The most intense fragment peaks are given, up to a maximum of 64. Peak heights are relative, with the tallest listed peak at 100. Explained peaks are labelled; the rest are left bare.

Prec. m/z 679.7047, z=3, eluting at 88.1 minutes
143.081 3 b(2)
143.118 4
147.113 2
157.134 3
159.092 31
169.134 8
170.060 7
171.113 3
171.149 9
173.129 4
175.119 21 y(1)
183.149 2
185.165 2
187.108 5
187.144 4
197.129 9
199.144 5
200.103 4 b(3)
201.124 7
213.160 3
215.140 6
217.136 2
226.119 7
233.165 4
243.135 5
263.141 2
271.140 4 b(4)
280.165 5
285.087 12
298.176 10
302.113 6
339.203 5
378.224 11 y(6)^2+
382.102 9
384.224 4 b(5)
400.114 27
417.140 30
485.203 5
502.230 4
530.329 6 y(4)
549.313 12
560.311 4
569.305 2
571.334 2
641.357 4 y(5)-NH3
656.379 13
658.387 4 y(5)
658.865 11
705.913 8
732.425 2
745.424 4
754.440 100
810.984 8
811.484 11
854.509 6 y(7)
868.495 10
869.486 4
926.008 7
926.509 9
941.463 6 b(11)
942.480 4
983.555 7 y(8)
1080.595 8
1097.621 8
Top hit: AAGALAQSAAELEVPQLLER (0.90) / WDDLPVTIPTATRPWLR (0.05)
PTMs: none; Molecular formula: C88H149N25O30; Mass error: +1.0 ppm; Intensity explained: 14%; Protein: Type VI secretion-associated protein (MXAN_4805, Q1D307); Neutral mass: 2036.092 Da; Order taken from the database: A6-E11, L17-E19

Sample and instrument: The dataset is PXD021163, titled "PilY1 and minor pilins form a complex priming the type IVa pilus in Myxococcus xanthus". Biological source: Myxococcus xanthus DK 1622. The sample was digested using trypsin. Acquisition was done on Q Exactive.